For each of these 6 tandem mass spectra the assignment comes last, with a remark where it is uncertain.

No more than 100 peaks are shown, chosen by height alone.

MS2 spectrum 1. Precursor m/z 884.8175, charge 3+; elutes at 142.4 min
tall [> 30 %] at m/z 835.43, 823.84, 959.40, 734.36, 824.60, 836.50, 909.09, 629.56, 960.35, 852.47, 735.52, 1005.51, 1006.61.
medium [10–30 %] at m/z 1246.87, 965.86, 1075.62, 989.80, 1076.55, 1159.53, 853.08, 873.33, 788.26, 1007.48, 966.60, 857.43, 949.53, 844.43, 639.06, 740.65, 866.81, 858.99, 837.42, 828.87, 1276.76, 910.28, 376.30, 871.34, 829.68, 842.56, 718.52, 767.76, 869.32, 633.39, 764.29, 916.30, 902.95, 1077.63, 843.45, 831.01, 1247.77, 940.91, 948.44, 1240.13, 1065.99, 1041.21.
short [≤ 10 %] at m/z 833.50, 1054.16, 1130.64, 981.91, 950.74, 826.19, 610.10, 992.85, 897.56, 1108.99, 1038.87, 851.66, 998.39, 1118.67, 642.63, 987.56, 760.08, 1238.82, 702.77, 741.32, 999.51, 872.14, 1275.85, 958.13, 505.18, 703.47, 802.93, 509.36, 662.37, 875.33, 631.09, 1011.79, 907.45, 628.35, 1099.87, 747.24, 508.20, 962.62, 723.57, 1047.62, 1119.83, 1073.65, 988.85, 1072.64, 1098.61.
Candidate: (+229.16)-SPLNFSTVTVEQLGITPESFVR selected as M+2 0.65; else (+229.16)-SPLN(+0.98)FSTVTVEQLGITPESFVR selected as M+1 0.30; else (+229.16)-SPLNFSTVTVEQ(+0.98)LGITPESFVR selected as M+1 0.05
Neutral mass: 2651.431 Da (M+2 peak)
Peak assignments for the leading candidate: y4 = 508.20, b3-H2O = 509.36, y6 = 734.36, y6 M+1 = 735.52, b13++ = 823.84, y7 = 835.43, y7 M+1 = 836.50, b6-H2O = 857.43, b6 = 875.33, y8 = 948.44, b16++ or b7-NH3 = 959.40, y9-H2O = 987.56, y9 = 1005.51, a8 = 1047.62, b8 = 1075.62, y10 = 1118.67, y10 M+1 = 1119.83, b21++ = 1238.82, b10 = 1275.85

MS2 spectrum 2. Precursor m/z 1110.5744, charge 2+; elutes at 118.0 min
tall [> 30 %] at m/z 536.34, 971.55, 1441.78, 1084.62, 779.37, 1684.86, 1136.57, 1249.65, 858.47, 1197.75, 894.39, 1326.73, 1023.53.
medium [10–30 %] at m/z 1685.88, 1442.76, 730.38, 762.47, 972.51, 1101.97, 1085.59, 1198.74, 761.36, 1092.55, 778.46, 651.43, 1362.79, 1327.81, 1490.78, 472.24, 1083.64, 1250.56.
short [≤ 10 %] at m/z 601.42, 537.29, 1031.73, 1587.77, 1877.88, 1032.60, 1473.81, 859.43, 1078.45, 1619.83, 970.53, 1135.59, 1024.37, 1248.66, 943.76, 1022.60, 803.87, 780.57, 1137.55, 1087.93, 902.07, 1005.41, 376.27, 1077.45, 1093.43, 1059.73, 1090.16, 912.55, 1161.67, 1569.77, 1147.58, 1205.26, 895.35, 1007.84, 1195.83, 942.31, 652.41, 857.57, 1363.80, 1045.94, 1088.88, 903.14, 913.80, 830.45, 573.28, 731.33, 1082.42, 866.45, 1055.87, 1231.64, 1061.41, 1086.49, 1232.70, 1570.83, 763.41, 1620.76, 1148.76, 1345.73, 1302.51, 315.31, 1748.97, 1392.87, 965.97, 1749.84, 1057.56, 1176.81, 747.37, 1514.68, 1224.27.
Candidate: (+229.16)-LEEEQIILEDQN(+0.98)C(+57.02)K(+229.16) 0.99
Modifications: a TMT 6/10/11-plex tag on the N-terminus, deamidation on N12, carbamidomethylation on C13 and a TMT 6/10/11-plex tag on K14
Bonds covered: 13 of 13
Neutral mass: 2219.134 Da
Peak assignments: a1 = 315.31, y1 = 376.27, b2 = 472.24, y2 = 536.34, y2 M+1 = 537.29, a3 = 573.28, b3 = 601.42, y3 = 651.43, y3 M+1 = 652.41, b4 = 730.38, b4 M+1 = 731.33, y4-H2O = 761.36, y4-NH3 = 762.47, y4-NH3 M+1 = 763.41, y4 = 779.37, y4 M+1 = 780.57, a5 = 830.45, b5 = 858.47, b5 M+1 = 859.43, y5 = 894.39, y5 M+1 = 895.35, b6 = 971.55, b6 M+1 = 972.51, y6-H2O = 1005.41, y6 = 1023.53, y6 M+1 = 1024.37, b7 = 1084.62, b7 M+1 = 1085.59, y7 = 1136.57, y7 M+1 = 1137.55, b8 = 1197.75, b8 M+1 = 1198.74, y8-H2O = 1231.64, y8 = 1249.65, y8 M+1 = 1250.56, b9 = 1326.73, b9 M+1 = 1327.81, y9-NH3 = 1345.73, y9 = 1362.79, y9 M+1 = 1363.80, b10 = 1441.78, b10 M+1 = 1442.76, y10-NH3 = 1473.81, y10 = 1490.78, b11 = 1569.77, b11 M+1 = 1570.83, y11 = 1619.83, y11 M+1 = 1620.76, b12 = 1684.86, b12 M+1 = 1685.88, y12 = 1748.97, y12 M+1 = 1749.84, y13 = 1877.88

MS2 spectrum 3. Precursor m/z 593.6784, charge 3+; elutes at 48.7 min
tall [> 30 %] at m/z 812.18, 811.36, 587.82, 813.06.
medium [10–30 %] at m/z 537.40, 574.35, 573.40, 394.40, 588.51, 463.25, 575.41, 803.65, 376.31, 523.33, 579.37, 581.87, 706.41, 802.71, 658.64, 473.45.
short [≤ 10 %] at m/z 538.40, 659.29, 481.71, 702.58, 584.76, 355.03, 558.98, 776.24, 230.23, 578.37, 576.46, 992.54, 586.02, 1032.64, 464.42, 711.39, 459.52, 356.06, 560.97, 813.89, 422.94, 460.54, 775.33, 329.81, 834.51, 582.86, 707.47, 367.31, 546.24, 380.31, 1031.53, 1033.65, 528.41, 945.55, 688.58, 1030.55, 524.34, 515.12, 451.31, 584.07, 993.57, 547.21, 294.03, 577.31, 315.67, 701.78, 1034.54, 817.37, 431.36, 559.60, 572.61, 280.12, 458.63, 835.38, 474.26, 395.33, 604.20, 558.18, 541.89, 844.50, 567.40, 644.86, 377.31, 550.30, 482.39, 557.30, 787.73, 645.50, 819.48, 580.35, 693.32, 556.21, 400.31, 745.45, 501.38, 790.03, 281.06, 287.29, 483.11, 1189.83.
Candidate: (+229.16)-K(+229.16)AEGTQN(+0.98)QSK(+229.16) 0.85; else (+229.16)-K(+229.16)AEGTQNQ(+0.98)SK(+229.16) 0.10
Modifications: a TMT 6/10/11-plex tag on the N-terminus, a TMT 6/10/11-plex tag on K1, deamidation on N7 and a TMT 6/10/11-plex tag on K10
Bonds covered: 7 of 9
Neutral mass: 1778.013 Da
Peak assignments for the leading candidate: y1 = 376.31, y1 M+1 = 377.31, b3++ = 394.40, y2 = 463.25, y2 M+1 = 464.42, b5++ = 473.45, b6++ = 537.40, y3-H2O = 573.40, y3-NH3 = 574.35, precursor-H2O+++ = 587.82, b2 = 658.64, b8++ = 659.29, b9++ = 702.58, y4 = 706.41, y4 M+1 = 707.47, y5 = 834.51, y5 M+1 = 835.38, b4 = 844.50, b5 = 945.55, y7 = 992.54, y7 M+1 = 993.57

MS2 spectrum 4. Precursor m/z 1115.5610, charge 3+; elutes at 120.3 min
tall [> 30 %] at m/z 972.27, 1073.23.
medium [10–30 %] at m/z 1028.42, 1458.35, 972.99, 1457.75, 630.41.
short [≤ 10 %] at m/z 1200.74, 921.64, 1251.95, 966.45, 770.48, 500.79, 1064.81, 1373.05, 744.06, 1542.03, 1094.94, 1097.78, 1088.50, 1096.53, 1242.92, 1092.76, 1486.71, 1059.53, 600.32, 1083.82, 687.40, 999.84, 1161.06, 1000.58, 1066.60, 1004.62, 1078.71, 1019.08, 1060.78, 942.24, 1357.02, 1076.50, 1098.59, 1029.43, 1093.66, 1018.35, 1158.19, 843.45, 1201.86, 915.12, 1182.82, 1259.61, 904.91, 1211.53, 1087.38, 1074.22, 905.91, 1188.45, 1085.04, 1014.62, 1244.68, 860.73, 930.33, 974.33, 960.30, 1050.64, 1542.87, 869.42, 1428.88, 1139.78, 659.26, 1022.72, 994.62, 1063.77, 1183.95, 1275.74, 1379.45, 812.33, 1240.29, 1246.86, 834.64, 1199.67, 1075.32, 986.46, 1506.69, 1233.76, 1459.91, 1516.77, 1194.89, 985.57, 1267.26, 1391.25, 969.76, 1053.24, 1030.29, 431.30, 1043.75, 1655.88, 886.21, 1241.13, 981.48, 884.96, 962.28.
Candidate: (+229.16)-VVGDREN(+0.98)GSDNLPSSAGSGDK(+229.16)PLSDPAPF 0.90
Modifications: a TMT 6/10/11-plex tag on the N-terminus, deamidation on N7 and a TMT 6/10/11-plex tag on K21
Bonds covered: 9 of 28
Neutral mass: 3343.661 Da
Peak assignments: y4 = 431.30, b4 = 600.32, b10++ = 630.41, y8 = 843.45, b16++ = 915.12, b25+++ = 972.27, b7 = 1000.58, b27+++ = 1028.42, b20++ = 1073.23, y9 = 1200.74, y9 M+1 = 1201.86, b10 = 1259.61, b25++ = 1457.75, b12 = 1486.71, y13 = 1516.77

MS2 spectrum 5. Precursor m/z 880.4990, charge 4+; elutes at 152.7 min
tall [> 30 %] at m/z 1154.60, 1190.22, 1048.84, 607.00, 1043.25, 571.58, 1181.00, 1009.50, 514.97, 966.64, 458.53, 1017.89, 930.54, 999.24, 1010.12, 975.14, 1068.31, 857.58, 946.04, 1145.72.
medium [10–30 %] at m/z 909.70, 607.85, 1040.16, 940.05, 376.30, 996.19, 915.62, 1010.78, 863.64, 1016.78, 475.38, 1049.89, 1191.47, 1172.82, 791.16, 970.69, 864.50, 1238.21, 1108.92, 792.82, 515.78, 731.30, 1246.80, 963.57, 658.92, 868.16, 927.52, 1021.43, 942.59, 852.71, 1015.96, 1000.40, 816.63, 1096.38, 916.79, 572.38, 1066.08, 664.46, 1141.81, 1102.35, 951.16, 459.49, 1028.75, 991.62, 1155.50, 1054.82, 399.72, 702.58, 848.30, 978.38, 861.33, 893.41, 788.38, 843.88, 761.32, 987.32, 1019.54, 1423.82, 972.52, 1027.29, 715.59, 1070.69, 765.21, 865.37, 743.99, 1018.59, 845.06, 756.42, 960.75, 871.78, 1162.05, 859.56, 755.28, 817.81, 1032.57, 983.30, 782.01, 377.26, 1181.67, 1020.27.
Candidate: (+229.16)-LAMLTGVLLAN(+0.98)GTLNASILNSLYNENLVK(+229.16) 0.70; else (+229.16)-LAMLTGVLLANGTLNASILN(+0.98)SLYNENLVK(+229.16) 0.15; else (+229.16)-LAMLTGVLLANGTLN(+0.98)ASILNSLYNENLVK(+229.16) 0.05
Neutral mass: 3517.967 Da
Peak assignments for the leading candidate: y1 = 376.30, y2 = 475.38, y4 = 702.58, b6 = 816.63, b7 = 915.62, b7 M+1 = 916.79, y16++ = 1017.89, b8 = 1028.75, y17++ = 1068.31, b9 = 1141.81, y19++ = 1154.60

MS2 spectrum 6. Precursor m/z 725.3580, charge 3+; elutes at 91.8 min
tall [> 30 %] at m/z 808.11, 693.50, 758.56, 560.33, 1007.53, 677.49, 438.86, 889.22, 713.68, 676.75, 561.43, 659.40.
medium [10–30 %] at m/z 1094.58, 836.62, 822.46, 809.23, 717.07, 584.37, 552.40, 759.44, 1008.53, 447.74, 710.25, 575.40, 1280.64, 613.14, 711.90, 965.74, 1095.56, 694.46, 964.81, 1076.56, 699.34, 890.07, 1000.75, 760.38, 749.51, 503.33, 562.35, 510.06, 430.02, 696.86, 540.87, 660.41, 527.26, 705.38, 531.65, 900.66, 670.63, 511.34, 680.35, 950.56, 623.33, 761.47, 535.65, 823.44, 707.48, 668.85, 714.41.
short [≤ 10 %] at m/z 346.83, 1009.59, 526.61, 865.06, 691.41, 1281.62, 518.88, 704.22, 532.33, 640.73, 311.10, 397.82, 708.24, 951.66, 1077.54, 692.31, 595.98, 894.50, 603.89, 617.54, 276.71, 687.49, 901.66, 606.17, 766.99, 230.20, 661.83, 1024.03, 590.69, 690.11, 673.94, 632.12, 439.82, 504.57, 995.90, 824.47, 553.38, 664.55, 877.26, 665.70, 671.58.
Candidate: (+229.16)-NAHS(-18.01)ATTWSGQYVGGAEAR 0.60; else (+229.16)-NAHSAT(-18.01)TWSGQYVGGAEAR 0.20; else (+229.16)-NAHSATT(-18.01)WSGQYVGGAEAR 0.10
Neutral mass: 2173.052 Da
Peak assignments for the leading candidate: b3++ = 276.71, b5++ = 346.83, b7++ = 447.74, y5 = 503.33, b8++ = 540.87, b3 = 552.40, b3 M+1 = 553.38, y6 = 560.33, y6 M+1 = 561.43, b9-H2O++ = 575.40, b9++ = 584.37, b10-H2O++ = 603.89, b10++ = 613.14, y7 = 659.40, y7 M+1 = 660.41, b11++ = 676.75, y13++ = 691.41, b12-H2O++ = 749.51, b12++ = 758.56, b13++ = 808.11, y8 = 822.46, y8 M+1 = 823.44, b14++ = 836.62, b15++ = 865.06, b7 = 894.50, b16++ = 900.66, y9 = 950.56, y9 M+1 = 951.66, b18++ = 1000.75, y10 = 1007.53, y10 M+1 = 1008.53, y11 = 1094.58, y11 M+1 = 1095.56, y12 = 1280.64, y12 M+1 = 1281.62

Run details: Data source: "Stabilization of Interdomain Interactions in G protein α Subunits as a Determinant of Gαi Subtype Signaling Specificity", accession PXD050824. Biological source: Homo sapiens. On-bead tryptic digestion of proximity-labeled proteins, TMT 11-plex labeling, high-pH reversed-phase fractionation into eight fractions; nanoLC C18 50 cm, Orbitrap Fusion with multinotch SPS-MS3 quantitation. Proteins were proteolysed with trypsin. Instrument and fragmentation method: Orbitrap Fusion, CID. Fragment masses are of low resolution, good to about 0.5 m/z.